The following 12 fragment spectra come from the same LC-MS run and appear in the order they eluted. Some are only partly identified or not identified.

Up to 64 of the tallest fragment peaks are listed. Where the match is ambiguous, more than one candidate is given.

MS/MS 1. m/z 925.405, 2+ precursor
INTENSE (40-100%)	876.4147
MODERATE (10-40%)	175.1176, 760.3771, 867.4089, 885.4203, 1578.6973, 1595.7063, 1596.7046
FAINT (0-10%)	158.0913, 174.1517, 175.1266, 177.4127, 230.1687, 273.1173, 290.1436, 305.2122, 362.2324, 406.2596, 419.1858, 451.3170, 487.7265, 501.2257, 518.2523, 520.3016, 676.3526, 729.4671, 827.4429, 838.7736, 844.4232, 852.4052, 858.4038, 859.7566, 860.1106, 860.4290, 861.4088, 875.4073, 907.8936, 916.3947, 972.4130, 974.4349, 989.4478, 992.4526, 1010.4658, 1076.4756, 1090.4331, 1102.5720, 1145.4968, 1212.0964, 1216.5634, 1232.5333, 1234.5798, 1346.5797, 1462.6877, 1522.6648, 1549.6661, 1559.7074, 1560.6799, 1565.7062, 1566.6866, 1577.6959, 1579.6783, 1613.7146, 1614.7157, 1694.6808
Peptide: [+304.2071]-TNSS[+79.9663]SNDLEVEDR
Estimated probability: 0.80
Next best: [+304.2071]-TNS[+79.9663]SSNDLEVEDR - 0.15
The peaks do not settle the modification site.
Ions assigned (first sequence):
175.1176	y1
290.1436	y2
419.1858	y3
518.2523	y4
760.3771	y6
875.4073	y7
989.4478	y8
1076.4756	y9
406.2596	b1
520.3016	b2
1090.4331	b7
1560.6799	b11
158.0913	y1-NH3
273.1173	y2-NH3
501.2257	y4-NH3
972.4130	y8-NH3
1145.4968	y10-H3PO4
1232.5333	y11-H3PO4
1346.5797	y12-H3PO4
676.3526	b4-H3PO4
992.4526	b7-H3PO4
1234.5798	b9-H3PO4
1462.6877	b11-H3PO4
876.4147	parent-H3PO4²⁺
916.3947	parent-H2O²⁺
305.2122	cleaved tag

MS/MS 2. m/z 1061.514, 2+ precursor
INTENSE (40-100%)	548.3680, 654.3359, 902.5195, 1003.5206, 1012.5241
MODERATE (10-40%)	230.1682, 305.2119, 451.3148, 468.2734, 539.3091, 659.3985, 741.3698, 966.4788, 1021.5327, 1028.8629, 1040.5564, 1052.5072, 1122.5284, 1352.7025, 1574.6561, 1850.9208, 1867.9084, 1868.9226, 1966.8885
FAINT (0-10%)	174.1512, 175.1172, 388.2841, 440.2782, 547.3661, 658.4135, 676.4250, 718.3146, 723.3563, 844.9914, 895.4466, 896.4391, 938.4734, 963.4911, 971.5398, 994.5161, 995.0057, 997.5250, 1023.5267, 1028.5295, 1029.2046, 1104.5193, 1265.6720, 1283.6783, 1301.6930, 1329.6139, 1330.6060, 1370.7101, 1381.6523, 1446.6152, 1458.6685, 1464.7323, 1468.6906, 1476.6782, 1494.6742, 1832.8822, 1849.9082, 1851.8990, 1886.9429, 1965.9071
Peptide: [+304.2071]-YADSPGASS[+79.9663]PEQPK[+304.2071]
Estimated probability: 0.95
Next best: [+304.2071]-YADSPGAS[+79.9663]SPEQPK[+304.2071] - 0.05
The peaks do not settle the modification site.
Ions assigned (first sequence):
451.3148	y1
548.3680	y2
676.4250	y3
902.5195	y5
1381.6523	y10
1468.6906	y11
468.2734	b1
539.3091	b2
654.3359	b3
741.3698	b4
895.4466	b6
966.4788	b7
1446.6152	b11
1574.6561	b12
658.4135	y3-H2O
659.3985	y3-NH3
971.5398	y6-H3PO4
1283.6783	y10-H3PO4
1370.7101	y11-H3PO4
723.3563	b4-H2O
1122.5284	b9-H3PO4
1476.6782	b12-H3PO4
440.2782	a1
1012.5241	parent-H3PO4²⁺
1052.5072	parent-H2O²⁺
305.2119	cleaved tag

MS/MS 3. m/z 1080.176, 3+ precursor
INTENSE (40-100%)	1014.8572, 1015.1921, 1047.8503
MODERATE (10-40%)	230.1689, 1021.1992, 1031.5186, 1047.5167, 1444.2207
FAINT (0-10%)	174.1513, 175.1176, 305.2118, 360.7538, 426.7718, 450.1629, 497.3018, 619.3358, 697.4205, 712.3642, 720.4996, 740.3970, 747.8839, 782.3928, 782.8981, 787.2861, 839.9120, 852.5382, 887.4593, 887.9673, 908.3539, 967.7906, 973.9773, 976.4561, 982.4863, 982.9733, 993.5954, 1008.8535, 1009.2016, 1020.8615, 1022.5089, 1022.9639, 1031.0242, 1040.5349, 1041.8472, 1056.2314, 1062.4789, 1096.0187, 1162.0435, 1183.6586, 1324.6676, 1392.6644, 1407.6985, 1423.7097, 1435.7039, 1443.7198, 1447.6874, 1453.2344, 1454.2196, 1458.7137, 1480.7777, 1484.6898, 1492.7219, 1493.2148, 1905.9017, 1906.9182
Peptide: [+304.2071]-K[+304.2071]DS[+79.9663]NELSDS[+79.9663]AGEEDSADLK[+304.2071]R
Estimated probability: 0.60
Next best: [+304.2071]-K[+304.2071]DSNELS[+79.9663]DS[+79.9663]AGEEDSADLK[+304.2071]R - 0.30
The peaks do not settle the modification site.
Ions assigned (first sequence):
175.1176	y1
720.4996	y3
360.7538	y3²⁺
993.5954	y6
497.3018	y6²⁺
619.3358	y8²⁺
712.3642	y10²⁺
747.8839	y11²⁺
852.5382	b2
426.7718	b2²⁺
782.3928	y12-H3PO4²⁺
839.9120	y13-H3PO4²⁺
740.3970	b8-H3PO4²⁺
1047.5167	parent-H3PO4³⁺
305.2118	cleaved tag
782.8981	y12-H3PO4²⁺ 13C
1047.8503	parent-H3PO4³⁺ 13C

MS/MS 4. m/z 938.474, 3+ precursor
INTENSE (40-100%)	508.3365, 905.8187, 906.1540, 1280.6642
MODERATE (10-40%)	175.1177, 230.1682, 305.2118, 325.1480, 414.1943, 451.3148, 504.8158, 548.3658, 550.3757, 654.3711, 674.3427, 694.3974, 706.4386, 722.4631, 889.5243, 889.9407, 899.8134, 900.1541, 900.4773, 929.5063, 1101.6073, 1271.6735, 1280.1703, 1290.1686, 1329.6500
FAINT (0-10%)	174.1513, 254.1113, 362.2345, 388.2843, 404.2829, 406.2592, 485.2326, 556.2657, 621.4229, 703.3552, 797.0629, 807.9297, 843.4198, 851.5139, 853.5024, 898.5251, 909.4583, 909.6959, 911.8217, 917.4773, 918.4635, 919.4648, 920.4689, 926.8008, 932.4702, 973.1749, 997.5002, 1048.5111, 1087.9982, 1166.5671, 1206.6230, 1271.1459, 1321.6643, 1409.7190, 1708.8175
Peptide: [+304.2071]-TTK[+304.2071]S[+79.9663]PSDSGYSYETIGK[+304.2071]
Estimated probability: 0.90
Next best: [+304.2071]-TT[+79.9663]K[+304.2071]SPSDSGYSYETIGK[+304.2071] - 0.05
The peaks do not settle the modification site.
Ions assigned (first sequence):
451.3148	y1
508.3365	y2
621.4229	y3
722.4631	y4
851.5139	y5
1101.6073	y7
1321.6643	y9
406.2592	b1
703.3552	b7²⁺
504.8158	b4-H3PO4²⁺
654.3711	b7-H3PO4²⁺
807.9297	b10-H3PO4²⁺
997.5002	b13-H3PO4²⁺
1087.9982	b14-H2O²⁺
905.8187	parent-H3PO4³⁺
932.4702	parent-H2O³⁺
305.2118	cleaved tag
906.1540	parent-H3PO4³⁺ 13C

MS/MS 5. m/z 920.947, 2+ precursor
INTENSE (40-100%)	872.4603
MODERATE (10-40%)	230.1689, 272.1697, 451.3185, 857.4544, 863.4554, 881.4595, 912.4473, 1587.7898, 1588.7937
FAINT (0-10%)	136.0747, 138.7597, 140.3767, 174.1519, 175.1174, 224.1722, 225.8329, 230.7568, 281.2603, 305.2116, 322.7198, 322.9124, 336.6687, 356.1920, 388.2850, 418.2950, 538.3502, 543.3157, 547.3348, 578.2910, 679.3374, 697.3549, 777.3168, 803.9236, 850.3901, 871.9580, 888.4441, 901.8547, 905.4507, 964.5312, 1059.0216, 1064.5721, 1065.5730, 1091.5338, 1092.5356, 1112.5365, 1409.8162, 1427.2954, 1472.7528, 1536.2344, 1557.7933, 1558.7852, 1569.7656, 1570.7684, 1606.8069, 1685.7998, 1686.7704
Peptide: [+304.2071]-LESLSETPGPSS[+79.9663]PR
Estimated probability: 0.80
Next best: [+304.2071]-LESLSETPGPS[+79.9663]SPR - 0.10
The peaks do not settle the modification site.
Ions assigned (first sequence):
175.1174	y1
272.1697	y2
777.3168	y7
418.2950	b1
547.3348	b2
1064.5721	b7
871.9580	parent-H3PO4²⁺
305.2116	cleaved tag

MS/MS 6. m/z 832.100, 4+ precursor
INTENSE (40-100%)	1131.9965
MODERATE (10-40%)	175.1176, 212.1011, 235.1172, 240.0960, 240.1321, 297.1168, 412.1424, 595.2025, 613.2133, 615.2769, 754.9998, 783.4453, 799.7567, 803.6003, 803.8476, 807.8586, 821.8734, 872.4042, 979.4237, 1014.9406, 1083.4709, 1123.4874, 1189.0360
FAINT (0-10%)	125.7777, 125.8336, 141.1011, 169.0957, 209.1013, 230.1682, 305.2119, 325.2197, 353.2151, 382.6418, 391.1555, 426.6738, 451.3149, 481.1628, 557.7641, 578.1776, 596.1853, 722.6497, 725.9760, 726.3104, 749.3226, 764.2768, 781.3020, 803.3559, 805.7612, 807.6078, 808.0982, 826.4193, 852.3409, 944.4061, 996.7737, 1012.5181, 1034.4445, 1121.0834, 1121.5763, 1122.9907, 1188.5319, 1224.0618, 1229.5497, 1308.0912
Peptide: [+42.0106]-S[+79.9663]QGDSNPAAIPHAAEDIQGDDRWMSQHNR
Estimated probability: 0.98
Ions assigned:
175.1176	y1
557.7641	y8²⁺
1229.5497	y9
615.2769	y9²⁺
821.8734	y13²⁺
979.4237	y16²⁺
1014.9406	y17²⁺
1083.4709	y18²⁺
722.6497	y18³⁺
1131.9965	y19²⁺
754.9998	y19³⁺
1188.5319	y20²⁺
1224.0618	y21²⁺
1308.0912	y23²⁺
872.4042	y23³⁺
996.7737	y27³⁺
1122.9907	y19-H2O²⁺
1123.4874	y19-NH3²⁺
240.0960	b2-H3PO4
297.1168	b3-H3PO4
412.1424	b4-H3PO4
613.2133	b6-H3PO4
781.3020	b8-H3PO4
852.3409	b9-H3PO4
807.6078	parent-H3PO4⁴⁺
141.1011	internal PA-CO
169.0957	internal PA
209.1013	internal HA
212.1011	internal NP
235.1172	internal PH
240.1321	internal PAA
353.2151	internal PAAI
807.8586	parent-H3PO4⁴⁺ 13C
1189.0360	y20²⁺ 13C

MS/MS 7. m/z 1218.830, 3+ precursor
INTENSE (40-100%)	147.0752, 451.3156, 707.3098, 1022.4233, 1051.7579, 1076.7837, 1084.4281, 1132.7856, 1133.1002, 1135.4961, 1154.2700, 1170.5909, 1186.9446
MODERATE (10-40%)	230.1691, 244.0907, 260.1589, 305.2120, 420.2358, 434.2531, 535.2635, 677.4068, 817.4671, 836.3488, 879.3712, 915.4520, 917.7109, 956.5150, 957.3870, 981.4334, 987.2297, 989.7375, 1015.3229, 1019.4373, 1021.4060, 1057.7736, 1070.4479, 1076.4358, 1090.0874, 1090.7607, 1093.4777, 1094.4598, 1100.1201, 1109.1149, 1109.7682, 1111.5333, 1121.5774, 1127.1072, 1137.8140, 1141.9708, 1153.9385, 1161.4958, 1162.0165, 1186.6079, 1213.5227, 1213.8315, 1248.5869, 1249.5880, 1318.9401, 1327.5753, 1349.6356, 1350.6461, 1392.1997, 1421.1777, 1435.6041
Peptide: [+304.2071]-DDGDEEGLLTHS[+79.9663]EEELEHSQDTDADDGALQ
Estimated probability: 0.65
Next best: [+304.2071]-DDGDEEGLLTHSEEELEHS[+79.9663]QDTDADDGALQ - 0.15; another sequence or form - 0.20
The peaks do not settle the modification site.
Ions assigned (first sequence):
147.0752	y1
260.1589	y2
420.2358	b1
535.2635	b2
707.3098	b4
836.3488	b5
1022.4233	b7
1135.4961	b8
1248.5869	b9
1349.6356	b10
1141.9708	b17²⁺
1161.4958	b18-H3PO4²⁺
305.2120	cleaved tag
1249.5880	b9 13C
1350.6461	b10 13C

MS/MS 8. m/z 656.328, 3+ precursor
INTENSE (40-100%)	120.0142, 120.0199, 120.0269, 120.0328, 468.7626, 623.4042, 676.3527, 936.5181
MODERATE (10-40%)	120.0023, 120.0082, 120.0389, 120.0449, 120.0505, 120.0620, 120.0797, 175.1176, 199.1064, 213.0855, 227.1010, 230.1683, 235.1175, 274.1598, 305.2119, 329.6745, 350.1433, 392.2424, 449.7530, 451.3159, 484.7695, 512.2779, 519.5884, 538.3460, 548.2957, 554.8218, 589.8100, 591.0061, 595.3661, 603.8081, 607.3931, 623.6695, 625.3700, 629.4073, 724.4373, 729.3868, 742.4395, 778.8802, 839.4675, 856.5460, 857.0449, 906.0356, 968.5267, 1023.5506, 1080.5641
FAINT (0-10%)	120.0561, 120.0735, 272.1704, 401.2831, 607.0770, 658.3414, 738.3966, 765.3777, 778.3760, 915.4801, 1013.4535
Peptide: [+304.2071]-SSS[+79.9663]QLGSPDVSHLIR
Estimated probability: 0.60
Next best: [+304.2071]-SS[+79.9663]SQLGSPDVSHLIR - 0.40
The peaks do not settle the modification site.
Ions assigned (first sequence):
175.1176	y1
401.2831	y3
538.3460	y4
625.3700	y5
724.4373	y6
839.4675	y7
936.5181	y8
468.7626	y8²⁺
1023.5506	y9
512.2779	y9²⁺
1080.5641	y10
392.2424	b1
548.2957	b3-H3PO4
676.3527	b4-H3PO4
1013.4535	b7-H2O
623.6695	parent-H3PO4³⁺
305.2119	cleaved tag

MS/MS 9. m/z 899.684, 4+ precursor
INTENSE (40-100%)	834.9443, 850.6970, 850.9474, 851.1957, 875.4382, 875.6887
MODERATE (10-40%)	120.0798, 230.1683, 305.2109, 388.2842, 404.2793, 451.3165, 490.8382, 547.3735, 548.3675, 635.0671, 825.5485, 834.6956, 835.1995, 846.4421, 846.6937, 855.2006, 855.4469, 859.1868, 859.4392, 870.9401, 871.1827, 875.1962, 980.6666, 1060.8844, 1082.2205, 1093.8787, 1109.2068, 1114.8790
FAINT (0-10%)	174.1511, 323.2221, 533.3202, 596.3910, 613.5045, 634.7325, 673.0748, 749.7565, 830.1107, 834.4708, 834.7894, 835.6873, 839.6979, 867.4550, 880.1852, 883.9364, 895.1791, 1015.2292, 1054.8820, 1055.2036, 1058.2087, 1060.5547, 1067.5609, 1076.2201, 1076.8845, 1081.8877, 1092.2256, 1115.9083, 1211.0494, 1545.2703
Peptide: [+304.2071]-VEM[+15.9949]YS[+79.9663]GS[+79.9663]DDDDDFNK[+304.2071]LPK[+304.2071]K[+304.2071]
Estimated probability: 0.40
Next best: [+304.2071]-VEM[+15.9949]Y[+79.9663]S[+79.9663]GSDDDDDFNK[+304.2071]LPK[+304.2071]K[+304.2071] - 0.30; [+304.2071]-VEM[+15.9949]Y[+79.9663]SGS[+79.9663]DDDDDFNK[+304.2071]LPK[+304.2071]K[+304.2071] - 0.30
The peaks do not settle the modification site.
Ions assigned (first sequence):
451.3165	y1
980.6666	y3
490.8382	y3²⁺
547.3735	y4²⁺
596.3910	y7³⁺
634.7325	y8³⁺
673.0748	y9³⁺
749.7565	y11³⁺
404.2793	b1
533.3202	b2
875.1962	parent-H3PO4⁴⁺
895.1791	parent-H2O⁴⁺
120.0798	imm F
305.2109	cleaved tag
635.0671	y8³⁺ 13C

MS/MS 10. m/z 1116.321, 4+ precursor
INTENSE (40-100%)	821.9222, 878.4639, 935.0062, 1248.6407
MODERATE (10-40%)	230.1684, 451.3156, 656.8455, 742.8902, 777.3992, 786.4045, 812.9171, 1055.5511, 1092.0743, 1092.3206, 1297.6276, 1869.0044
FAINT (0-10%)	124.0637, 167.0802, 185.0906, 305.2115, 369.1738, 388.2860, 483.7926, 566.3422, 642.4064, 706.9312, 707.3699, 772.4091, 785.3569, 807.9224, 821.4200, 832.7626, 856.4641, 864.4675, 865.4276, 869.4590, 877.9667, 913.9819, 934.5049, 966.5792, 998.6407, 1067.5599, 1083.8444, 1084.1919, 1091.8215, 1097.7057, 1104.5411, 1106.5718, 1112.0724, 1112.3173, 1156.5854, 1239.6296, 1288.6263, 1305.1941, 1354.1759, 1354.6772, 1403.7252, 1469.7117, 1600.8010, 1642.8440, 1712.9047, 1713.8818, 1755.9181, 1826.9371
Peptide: [+304.2071]-NK[+304.2071]DSGSDTASAIIPSTTPSVDS[+79.9663]DDESVVK[+304.2071]DK[+304.2071]
Estimated probability: 0.95
Ions assigned:
451.3156	y1
566.3422	y2
998.6407	y3
1097.7057	y4
642.4064	y6²⁺
706.9312	y7²⁺
1104.5411	y14²⁺
1297.6276	y18²⁺
865.4276	y18³⁺
1354.1759	y19²⁺
966.5792	b3
483.7926	b3²⁺
656.8455	b7²⁺
707.3699	b8²⁺
742.8902	b9²⁺
786.4045	b10²⁺
1642.8440	b11
821.9222	b11²⁺
1755.9181	b12
878.4639	b12²⁺
1869.0044	b13
935.0062	b13²⁺
856.4641	y10-H3PO4²⁺
1826.9371	y11-H3PO4
913.9819	y11-H3PO4²⁺
1055.5511	y14-H3PO4²⁺
1248.6407	y18-H3PO4²⁺
1288.6263	y18-H2O²⁺
1305.1941	y19-H3PO4²⁺
777.3992	b10-H2O²⁺
812.9171	b11-H2O²⁺
869.4590	b12-H2O²⁺
1091.8215	parent-H3PO4⁴⁺
167.0802	internal PS-H2O
185.0906	internal PS
305.2115	cleaved tag
1092.0743	parent-H3PO4⁴⁺ 13C
1092.3206	parent-H3PO4⁴⁺ 13C2
1354.6772	y19²⁺ 13C

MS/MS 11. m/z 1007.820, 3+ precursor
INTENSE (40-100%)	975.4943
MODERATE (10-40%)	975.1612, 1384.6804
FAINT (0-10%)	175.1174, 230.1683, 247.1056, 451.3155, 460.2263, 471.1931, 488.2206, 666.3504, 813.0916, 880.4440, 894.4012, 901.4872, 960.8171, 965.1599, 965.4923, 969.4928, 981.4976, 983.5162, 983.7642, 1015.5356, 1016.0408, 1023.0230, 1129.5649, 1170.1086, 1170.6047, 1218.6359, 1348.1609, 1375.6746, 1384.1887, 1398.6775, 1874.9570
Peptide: [+42.0106]-S[+79.9663]YGRPPPDVEGMTSLK[+304.2071]VDNLTYR
Estimated probability: 0.90
Ions assigned:
175.1174	y1
666.3504	y5
880.4440	y7
901.4872	y13²⁺
1015.5356	y15²⁺
1170.1086	y18²⁺
1218.6359	y19²⁺
488.2206	b4-H3PO4
894.4012	b8-H3PO4
1129.5649	b18-H3PO4²⁺
975.1612	parent-H3PO4³⁺
975.4943	parent-H3PO4³⁺ 13C
1016.0408	y15²⁺ 13C
1170.6047	y18²⁺ 13C

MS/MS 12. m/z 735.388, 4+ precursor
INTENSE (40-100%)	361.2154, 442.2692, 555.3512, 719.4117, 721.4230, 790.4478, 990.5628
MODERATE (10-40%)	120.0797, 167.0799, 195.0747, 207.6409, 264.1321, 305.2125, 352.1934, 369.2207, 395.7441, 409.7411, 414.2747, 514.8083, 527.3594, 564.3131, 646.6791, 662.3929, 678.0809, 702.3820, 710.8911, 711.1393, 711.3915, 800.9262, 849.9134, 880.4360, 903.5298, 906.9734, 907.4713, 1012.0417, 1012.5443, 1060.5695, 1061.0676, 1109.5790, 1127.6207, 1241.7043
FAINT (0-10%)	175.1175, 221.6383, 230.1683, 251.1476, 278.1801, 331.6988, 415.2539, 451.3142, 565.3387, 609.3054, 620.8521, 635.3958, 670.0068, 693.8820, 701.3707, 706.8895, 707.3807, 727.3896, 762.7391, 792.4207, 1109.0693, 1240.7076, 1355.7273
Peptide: [+304.2071]-HLPS[+79.9663]PPLTQEVDLHSIAGPPVPPR
Estimated probability: 0.99
Ions assigned:
175.1175	y1
369.2207	y3
565.3387	y5
662.3929	y6
331.6988	y6²⁺
719.4117	y7
790.4478	y8
903.5298	y9
990.5628	y10
1127.6207	y11
564.3131	y11²⁺
1240.7076	y12
620.8521	y12²⁺
1355.7273	y13
792.4207	y15²⁺
906.9734	y17²⁺
1012.0417	y19²⁺
1060.5695	y20²⁺
707.3807	y20³⁺
442.2692	b1
221.6383	b1²⁺
555.3512	b2
278.1801	b2²⁺
849.9134	b12²⁺
352.1934	y3-NH3
702.3820	y7-NH3
721.4230	b4-H3PO4
361.2154	b4-H3PO4²⁺
409.7411	b5-H3PO4²⁺
514.8083	b7-H3PO4²⁺
693.8820	b10-H3PO4²⁺
800.9262	b12-H3PO4²⁺
414.2747	a1
527.3594	a2
710.8911	parent-H3PO4⁴⁺
251.1476	internal LH
305.2125	cleaved tag
711.1393	parent-H3PO4⁴⁺ 13C
711.3915	parent-H3PO4⁴⁺ 13C2
907.4713	y17²⁺ 13C
1061.0676	y20²⁺ 13C
1241.7043	y12 13C

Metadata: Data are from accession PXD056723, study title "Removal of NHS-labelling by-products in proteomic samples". Species in the dataset: Homo sapiens and Bos taurus. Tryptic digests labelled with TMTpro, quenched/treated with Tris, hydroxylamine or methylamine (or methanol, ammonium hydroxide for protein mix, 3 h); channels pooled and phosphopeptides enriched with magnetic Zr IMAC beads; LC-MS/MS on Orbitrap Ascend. Sample conditions: strain: Expi293; material: cell line tryptic peptides; treatment: pooled quench conditions; extract: phosphopeptide enriched (Zr IMAC); pooled channels: Tris, hydroxylamine, methylamine quench. Cleavage enzyme: trypsin. Mass spectrometer: Orbitrap Ascend. Fragmentation method: HCD.